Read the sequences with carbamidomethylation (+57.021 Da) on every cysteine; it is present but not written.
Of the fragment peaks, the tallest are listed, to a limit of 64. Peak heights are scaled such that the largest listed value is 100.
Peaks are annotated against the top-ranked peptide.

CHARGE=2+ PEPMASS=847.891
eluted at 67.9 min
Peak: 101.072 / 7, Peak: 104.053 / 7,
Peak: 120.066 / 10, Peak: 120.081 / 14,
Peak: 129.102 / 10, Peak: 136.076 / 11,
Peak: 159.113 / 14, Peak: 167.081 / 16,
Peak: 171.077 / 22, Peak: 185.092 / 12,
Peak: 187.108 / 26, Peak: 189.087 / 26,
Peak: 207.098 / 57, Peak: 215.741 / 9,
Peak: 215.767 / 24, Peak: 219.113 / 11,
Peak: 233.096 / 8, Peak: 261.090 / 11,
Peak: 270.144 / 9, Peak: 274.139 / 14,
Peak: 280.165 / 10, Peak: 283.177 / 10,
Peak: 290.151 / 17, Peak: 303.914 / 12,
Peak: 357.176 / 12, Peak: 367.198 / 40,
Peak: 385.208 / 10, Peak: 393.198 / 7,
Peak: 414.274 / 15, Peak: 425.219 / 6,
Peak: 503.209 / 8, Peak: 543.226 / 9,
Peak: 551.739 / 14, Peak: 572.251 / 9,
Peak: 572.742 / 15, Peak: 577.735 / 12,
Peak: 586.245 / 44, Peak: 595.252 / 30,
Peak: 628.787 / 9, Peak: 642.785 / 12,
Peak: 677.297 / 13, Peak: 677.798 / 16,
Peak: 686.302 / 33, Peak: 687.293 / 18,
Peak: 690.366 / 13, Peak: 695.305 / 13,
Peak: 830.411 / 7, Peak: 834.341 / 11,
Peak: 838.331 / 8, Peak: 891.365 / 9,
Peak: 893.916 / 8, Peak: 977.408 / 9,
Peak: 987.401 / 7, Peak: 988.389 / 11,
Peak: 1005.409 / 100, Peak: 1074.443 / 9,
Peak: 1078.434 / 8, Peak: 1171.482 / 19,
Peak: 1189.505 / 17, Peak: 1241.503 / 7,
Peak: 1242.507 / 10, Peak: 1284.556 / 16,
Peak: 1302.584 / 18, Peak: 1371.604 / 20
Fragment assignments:
y1+ +T: 120.066
y2+ +S: 207.098
y4+ +SV: 393.198
y7+ +PSI: 690.366
b2+ +ME: 261.090
b7+: 834.341
b8+ +G: 891.365
b9+ +N: 1005.409
b9++: 503.209
b10++ +P: 551.739
b11+ +S: 1189.505
b11++: 595.252
b12+ +I: 1302.584
b13++ +S: 695.305
y2-H2O+: 189.087
b9-H2O+: 987.401
b9-NH3+: 988.389
b10-NH3++: 543.226
b11-H2O+: 1171.482
b11-H2O++: 586.245
b12-H2O+: 1284.556
b12-H2O++: 642.785
b13-H2O+: 1371.604
b13-H2O++: 686.302
a2+: 233.096
internal-SV-CO: 159.113
internal-PS-H2O: 167.081
internal-PS: 185.092
internal-SV: 187.108
internal-SVS: 274.139
internal-PSIS: 385.208
immonium M: 104.053
immonium F: 120.081
Best hit: METTHSFGNPSISVST
Probability correct: 99%
Other candidates: none
Chemical formula: C71H111N19O27S
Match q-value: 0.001
Source protein: Lipoma-preferred partner homolog (Lpp, Q8BFW7)
Protein positions: 23-38
Species: Mus musculus
Precursor neutral mass: 1693.767 Da
Peptide ends: one end was not made by the enzyme
Order taken from the database: M1-E2, T3-F7

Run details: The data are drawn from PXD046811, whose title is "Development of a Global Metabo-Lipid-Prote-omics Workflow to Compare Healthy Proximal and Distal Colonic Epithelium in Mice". organism=Mus musculus. Experimental condition: genotype: wild type; health: healthy. Digestion enzyme: trypsin. Spectra were acquired by HCD fragmentation; the instrument was Q Exactive HF-X.